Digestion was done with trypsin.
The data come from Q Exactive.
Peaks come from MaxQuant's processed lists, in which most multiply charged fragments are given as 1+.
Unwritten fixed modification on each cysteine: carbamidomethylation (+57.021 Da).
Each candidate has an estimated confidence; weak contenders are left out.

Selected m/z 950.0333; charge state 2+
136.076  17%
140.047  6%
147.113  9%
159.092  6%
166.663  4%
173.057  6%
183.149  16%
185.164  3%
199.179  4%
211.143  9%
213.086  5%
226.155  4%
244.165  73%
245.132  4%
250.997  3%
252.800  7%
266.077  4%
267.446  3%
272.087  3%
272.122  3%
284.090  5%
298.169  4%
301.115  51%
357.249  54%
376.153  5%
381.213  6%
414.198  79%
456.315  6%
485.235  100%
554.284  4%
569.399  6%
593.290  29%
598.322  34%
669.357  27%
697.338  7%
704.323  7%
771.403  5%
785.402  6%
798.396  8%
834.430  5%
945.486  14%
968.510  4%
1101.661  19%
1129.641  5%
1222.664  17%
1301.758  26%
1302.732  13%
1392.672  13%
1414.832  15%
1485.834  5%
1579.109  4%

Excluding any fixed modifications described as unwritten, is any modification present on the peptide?
Yes. To be listed: carbamylation on the N-terminus.

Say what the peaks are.
147.113 y1; 173.057 b1; 183.149 int. IP-CO; 211.143 int. IP; 226.155 y2-H2O; 244.165 y2; 284.090 b2-NH3; 301.115 b2; 357.249 y3; 414.198 b3; 456.315 y4; 485.235 b4; 569.399 y5; 598.322 b5; 669.357 b6; 798.396 b7; 1101.661 y10; 1301.758 y12; 1414.832 y13

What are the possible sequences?
(carb)-EQLAIAEFANSLLVIPK (strong)